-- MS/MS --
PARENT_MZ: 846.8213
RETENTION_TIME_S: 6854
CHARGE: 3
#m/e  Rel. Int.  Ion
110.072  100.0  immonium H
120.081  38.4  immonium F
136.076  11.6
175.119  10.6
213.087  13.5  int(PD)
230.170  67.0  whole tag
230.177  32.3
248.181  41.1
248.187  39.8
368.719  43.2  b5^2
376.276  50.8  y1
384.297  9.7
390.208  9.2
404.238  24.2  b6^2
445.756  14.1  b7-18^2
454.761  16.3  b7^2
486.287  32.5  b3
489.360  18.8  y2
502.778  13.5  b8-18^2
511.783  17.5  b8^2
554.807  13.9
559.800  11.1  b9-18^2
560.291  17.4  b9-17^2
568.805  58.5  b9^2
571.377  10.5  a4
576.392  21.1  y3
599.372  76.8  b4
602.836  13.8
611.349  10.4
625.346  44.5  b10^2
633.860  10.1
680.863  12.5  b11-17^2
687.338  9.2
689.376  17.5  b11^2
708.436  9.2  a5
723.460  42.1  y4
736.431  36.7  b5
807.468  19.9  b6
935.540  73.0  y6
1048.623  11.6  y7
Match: [TMT6plex]-ANALHATNNLQIIPDFSLK[TMT6plex]
ID confidence: 99%
Lower-ranked matches: n/a
PTMs: a TMT 6/10/11-plex tag on the N-terminus and a TMT 6/10/11-plex tag on K19; Precursor mass error: +1.9 ppm; Explained intensity: 81%; Bonds covered: 15 of 18; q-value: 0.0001; Protein match: Rabankyrin-5 (ANKFY1, Q9P2R3); Observed mass: 2537.442 Da

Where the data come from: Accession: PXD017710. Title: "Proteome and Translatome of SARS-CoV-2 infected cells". The sample was prepared from Homo sapiens. Conditions of this sample: run type: fraction series; material: cells; fraction: 8. Digestion: trypsin. The instrument was Q Exactive HF, and the fragmentation method was HCD.